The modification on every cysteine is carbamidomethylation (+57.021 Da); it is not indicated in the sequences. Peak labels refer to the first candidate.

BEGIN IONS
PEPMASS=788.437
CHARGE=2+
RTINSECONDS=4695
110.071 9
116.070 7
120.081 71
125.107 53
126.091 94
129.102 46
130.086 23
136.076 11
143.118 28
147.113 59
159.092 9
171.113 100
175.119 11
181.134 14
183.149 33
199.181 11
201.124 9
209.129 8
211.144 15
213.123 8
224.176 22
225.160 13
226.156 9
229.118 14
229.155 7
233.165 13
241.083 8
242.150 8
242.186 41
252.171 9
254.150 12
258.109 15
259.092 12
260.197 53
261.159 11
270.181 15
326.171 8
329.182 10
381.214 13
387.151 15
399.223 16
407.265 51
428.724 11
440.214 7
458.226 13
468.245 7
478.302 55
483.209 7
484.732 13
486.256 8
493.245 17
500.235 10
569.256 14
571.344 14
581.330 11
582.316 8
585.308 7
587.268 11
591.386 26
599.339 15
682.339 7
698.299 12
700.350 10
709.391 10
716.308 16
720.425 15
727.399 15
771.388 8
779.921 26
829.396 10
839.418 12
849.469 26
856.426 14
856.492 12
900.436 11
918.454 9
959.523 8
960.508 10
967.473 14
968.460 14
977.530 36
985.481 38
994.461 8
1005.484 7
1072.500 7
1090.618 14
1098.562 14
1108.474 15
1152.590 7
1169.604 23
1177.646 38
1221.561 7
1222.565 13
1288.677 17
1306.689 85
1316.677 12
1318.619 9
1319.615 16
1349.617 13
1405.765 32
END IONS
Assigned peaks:
- 147.113: y1
- 260.197: y2
- 407.265: y3
- 478.302: y4
- 591.386: y5
- 720.425: y6
- 849.469: y7
- 977.530: y8
- 1090.618: y9
- 1177.646: y10
- 1306.689: y11
- 1405.765: y12
- 171.113: b1
- 270.181: b2
- 399.223: b3
- 486.256: b4
- 599.339: b5
- 727.399: b6
- 428.724: b7 2+
- 985.481: b8
- 493.245: b8 2+
- 1098.562: b9
- 1169.604: b10
- 585.308: b10 2+
- 1316.677: b11
- 129.102: y1-H2O
- 130.086: y1-NH3
- 959.523: y8-H2O
- 960.508: y8-NH3
- 1288.677: y11-H2O
- 252.171: b2-H2O
- 381.214: b3-H2O
- 468.245: b4-H2O
- 581.330: b5-H2O
- 582.316: b5-NH3
- 709.391: b6-H2O
- 839.418: b7-NH3
- 967.473: b8-H2O
- 968.460: b8-NH3
- 484.732: b8-NH3 2+
- 143.118: a1
- 242.186: a2
- 571.344: a5
- 779.921: precursor-NH3 2+
- 201.124: internal-SL
- 229.118: internal-VE
- 233.165: internal-FL-CO
- 241.083: internal-EE-H2O
- 242.150: internal-LQ
- 258.109: internal-QE
- 259.092: internal-EE
- 261.159: internal-FL
- 329.182: internal-SLQ
- 387.151: internal-QEE
- 458.226: internal-ESLQ
- 500.235: internal-LQEE
- 120.081: imm. F
Peptide call: [Acetyl]-KVESLQEEIAFLK - 0.99
PTMs: acetylation on the N-terminus
Molecular formula: C72H118N16O23
Monoisotopic mass: 1574.8556 Da
Explained intensity: 69%
Protein: Vimentin (VIM, P08670)
Species: Homo sapiens
Neutral mass: 1574.859 Da
Order not shown by the fragments: none

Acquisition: The sample material stems from Homo sapiens. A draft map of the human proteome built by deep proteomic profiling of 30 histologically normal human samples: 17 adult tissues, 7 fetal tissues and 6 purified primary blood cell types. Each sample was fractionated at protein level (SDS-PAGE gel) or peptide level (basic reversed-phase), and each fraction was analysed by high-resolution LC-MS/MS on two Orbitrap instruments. The sample: clinical group: histologically normal; time: adult; material: testis; extract: SDS-PAGE gel protein fractionation; method: gel fractionation, LTQ Orbitrap Elite; fraction: 13. enzyme=trypsin. Fragmentation: HCD.